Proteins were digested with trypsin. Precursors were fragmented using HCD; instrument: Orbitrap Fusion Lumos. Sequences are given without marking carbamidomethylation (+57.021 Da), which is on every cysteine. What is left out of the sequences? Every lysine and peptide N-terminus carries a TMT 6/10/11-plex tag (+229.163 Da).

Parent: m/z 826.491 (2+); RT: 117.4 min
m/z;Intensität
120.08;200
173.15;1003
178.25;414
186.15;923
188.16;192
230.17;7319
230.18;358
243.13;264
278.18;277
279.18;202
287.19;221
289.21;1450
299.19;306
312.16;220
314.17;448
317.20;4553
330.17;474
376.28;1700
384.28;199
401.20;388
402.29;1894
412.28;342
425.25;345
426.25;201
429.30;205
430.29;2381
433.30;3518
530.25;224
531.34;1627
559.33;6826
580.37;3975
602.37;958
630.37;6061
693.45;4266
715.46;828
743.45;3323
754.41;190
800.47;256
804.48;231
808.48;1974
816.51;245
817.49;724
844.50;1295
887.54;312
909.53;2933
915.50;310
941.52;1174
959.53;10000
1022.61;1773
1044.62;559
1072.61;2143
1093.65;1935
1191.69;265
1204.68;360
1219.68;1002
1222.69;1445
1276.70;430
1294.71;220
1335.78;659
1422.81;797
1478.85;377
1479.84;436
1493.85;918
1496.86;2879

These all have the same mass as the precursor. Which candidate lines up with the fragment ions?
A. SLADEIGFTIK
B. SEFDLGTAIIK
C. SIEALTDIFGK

(C)
Number of matched b and y ions: 7 for A, 4 for B and 20 for C.

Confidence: almost certain
Peak labels:
- immonium F, 120.08
- whole tag, 230.17
- int(IE), 243.13
- a1+, 289.21
- int(LTD-H2O), 312.16
- int(IEA), 314.17
- b1+, 317.20
- int(LTD), 330.17
- y1+, 376.28
- int(ALTD), 401.20
- a2+, 402.29
- b2-H2O+, 412.28
- b2+, 430.29
- y2+, 433.30
- a3+, 531.34
- b3+, 559.33
- y3+, 580.37
- a4+, 602.37
- b4+, 630.37
- y4+, 693.45
- a5+, 715.46
- b5+, 743.45
- y5+, 808.48
- a6+, 816.51
- precursor-H2O++, 817.49
- b6+, 844.50
- y6+, 909.53
- b7-H2O+, 941.52
- b7+, 959.53
- y7+, 1022.61
- a8+, 1044.62
- b8+, 1072.61
- y8+, 1093.65
- a9+, 1191.69
- y9-H2O+, 1204.68
- b9+, 1219.68
- y9+, 1222.69
- b10+, 1276.70
- y10+, 1335.78